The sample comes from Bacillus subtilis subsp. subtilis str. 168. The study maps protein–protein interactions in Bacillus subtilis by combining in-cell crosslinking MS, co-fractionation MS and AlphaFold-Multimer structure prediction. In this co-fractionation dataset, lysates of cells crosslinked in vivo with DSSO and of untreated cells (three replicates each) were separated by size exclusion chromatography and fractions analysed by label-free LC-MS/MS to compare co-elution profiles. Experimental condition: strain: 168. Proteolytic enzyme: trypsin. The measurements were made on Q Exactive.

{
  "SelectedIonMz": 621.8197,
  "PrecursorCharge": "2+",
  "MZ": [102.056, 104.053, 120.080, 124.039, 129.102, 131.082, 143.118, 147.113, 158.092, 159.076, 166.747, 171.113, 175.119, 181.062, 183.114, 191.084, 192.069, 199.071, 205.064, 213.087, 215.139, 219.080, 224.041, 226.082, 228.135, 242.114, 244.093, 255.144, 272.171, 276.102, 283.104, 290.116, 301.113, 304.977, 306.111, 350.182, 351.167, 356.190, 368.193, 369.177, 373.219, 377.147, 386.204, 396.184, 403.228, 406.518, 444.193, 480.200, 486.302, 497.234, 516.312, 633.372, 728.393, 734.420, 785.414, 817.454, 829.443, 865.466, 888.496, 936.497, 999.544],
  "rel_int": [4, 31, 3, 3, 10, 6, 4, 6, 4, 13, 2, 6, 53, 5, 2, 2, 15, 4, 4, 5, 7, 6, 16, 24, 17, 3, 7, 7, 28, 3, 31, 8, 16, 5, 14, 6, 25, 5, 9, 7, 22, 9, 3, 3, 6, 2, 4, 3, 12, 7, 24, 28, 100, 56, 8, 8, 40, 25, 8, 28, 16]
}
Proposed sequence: ENGLTPDIIDR (prob. 99%)
Molecular formula: C52H87N15O20
Calculated mass: 1241.6252 Da
Mass error: -0.3 ppm
Explained intensity: 44%
Bonds covered: 7 of 10
Precursor neutral mass: 1241.625 Da
Fragment assignments:
a1	102.06
int GL-CO	143.12
y1-NH3	158.09
int GL	171.11
y1	175.12
int PD	213.09
int LT	215.14
b2-H2O	226.08
b2	244.09
b3-H2O	283.10
b3	301.11
y6-NH3²⁺	356.19
y3-NH3	386.20
b4-H2O	396.18
y3	403.23
b5-H2O	497.23
y4	516.31
y6	728.39
y7	829.44
y9	999.54